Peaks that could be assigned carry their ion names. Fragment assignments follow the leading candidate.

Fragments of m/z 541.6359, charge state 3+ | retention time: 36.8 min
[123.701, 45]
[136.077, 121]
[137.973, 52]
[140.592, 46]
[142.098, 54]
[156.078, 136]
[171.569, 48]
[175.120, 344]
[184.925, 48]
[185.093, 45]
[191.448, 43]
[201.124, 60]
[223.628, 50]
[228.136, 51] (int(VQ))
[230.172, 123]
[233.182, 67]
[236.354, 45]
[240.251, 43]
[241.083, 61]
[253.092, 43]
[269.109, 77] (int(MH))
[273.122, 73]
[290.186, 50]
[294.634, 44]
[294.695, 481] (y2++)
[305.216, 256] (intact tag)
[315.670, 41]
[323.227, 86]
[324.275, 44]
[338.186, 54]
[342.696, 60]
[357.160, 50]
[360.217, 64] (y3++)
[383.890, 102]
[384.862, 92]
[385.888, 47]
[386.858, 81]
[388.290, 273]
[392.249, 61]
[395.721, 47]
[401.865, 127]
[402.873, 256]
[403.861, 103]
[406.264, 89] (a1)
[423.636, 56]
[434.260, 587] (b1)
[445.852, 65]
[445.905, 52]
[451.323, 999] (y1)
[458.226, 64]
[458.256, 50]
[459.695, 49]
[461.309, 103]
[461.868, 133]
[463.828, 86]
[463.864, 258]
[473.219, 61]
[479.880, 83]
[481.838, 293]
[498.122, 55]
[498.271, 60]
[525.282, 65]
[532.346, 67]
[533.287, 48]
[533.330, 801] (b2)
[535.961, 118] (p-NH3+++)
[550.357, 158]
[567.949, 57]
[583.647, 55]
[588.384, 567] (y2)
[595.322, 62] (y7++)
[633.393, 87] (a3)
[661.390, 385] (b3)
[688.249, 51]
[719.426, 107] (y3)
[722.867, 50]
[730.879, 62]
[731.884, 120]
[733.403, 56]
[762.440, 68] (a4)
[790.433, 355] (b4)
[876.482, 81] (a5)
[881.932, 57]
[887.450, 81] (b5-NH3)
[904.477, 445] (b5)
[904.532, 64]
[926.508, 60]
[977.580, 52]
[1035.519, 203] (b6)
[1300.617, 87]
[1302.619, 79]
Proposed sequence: [TMTpro]-EVQENMHK[TMTpro] - 99%
Mods: a TMTpro tag on the N-terminus and a TMTpro tag on K8
Calculated mass: 1621.8743 Da
Matched intensity: 51%
Cleavages seen: 7 of 7
Source protein: DNA repair protein complementing XP-C cells homolog (Xpc, P51612)
Protein positions: 196-203
Species: Mus musculus
Residues the ladder does not order: none

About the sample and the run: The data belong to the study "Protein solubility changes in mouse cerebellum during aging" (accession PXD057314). The biological material was derived from Mus musculus. The study examines how protein solubility in mouse cerebellum changes with age, profiling soluble and insoluble (insolubilome) tissue fractions. Samples were pooled in one 18-plex TMT set, and each run is one basic pH reverse phase fraction of that pooled mix. The peptides result from digestion with trypsin. Spectra were recorded on Orbitrap Exploris 480 using HCD fragmentation.